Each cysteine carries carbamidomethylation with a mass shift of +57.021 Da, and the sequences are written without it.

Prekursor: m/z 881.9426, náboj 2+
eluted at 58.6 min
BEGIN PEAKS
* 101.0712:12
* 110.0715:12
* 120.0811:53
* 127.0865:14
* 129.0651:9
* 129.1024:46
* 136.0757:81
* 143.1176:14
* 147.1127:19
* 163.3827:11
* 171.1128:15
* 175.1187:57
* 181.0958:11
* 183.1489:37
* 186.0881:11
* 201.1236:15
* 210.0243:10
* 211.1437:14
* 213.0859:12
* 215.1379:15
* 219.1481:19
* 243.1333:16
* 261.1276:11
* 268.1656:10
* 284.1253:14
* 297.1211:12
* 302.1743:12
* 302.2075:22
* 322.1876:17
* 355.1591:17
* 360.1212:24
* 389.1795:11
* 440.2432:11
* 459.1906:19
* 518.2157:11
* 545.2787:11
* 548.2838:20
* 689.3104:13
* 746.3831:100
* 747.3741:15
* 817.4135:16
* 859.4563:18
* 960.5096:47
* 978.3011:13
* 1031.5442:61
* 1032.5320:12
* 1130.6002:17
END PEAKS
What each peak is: 175.1187 is y1; 322.1876 is y2; 548.2838 is y4; 746.3831 is y6; 859.4563 is y7; 960.5096 is y8; 1031.5442 is y9; 1130.6002 is y10; 171.1128 is b2; 355.1591 is b4-NH3; 143.1176 is a2; 183.1489 is internal LP-CO; 211.1437 is internal LP; 215.1379 is internal TL; 120.0811 is immonium F
Possible peptides:
- AVSNNM[Oxidation]VATLPTPEFR [99%]
Molecular formula: C76H123N21O25S; Calculated mass: 1761.8720 Da; Precursor mass error: -0.7 ppm; Cleavages seen: 9 of 15; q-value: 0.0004

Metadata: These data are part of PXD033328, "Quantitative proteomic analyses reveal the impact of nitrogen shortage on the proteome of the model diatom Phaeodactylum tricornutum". The sample was obtained from Phaeodactylum tricornutum. Experimental condition: strain: Pt1 CCMP2561; material: cells; time: 7 days. The proteins had been digested by trypsin. MS2 spectra: HCD, acquired on Q Exactive HF.